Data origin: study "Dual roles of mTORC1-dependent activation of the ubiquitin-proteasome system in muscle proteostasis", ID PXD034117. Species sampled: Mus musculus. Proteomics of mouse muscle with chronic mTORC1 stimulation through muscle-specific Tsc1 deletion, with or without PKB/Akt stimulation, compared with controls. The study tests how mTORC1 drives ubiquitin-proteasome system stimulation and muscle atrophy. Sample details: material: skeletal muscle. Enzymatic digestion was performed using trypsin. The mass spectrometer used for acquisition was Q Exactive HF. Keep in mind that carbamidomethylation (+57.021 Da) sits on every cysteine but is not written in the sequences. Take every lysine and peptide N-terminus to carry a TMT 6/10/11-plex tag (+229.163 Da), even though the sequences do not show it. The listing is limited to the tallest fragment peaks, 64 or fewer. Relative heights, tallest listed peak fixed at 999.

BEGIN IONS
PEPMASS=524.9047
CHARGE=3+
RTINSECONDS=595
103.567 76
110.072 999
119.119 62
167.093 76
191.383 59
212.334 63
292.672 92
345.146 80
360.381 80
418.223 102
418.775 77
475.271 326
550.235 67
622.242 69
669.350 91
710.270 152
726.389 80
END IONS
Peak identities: 110.07 = immonium H, 475.27 = b3, 710.27 = y5, 669.35 = b5, 550.24 = y4
Sequence: STGHGGHCTNCR
Confidence: good
Mods: only the fixed ones; Chemical formula: C57[13C]4H98N23[15N]O21S2; Precursor mass error: +2.4 ppm; Explained intensity: 64%; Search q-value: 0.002; Neutral mass: 1571.692 Da; Order not shown by the fragments: S1-G3, H4-G5, G6-H7, T9-R12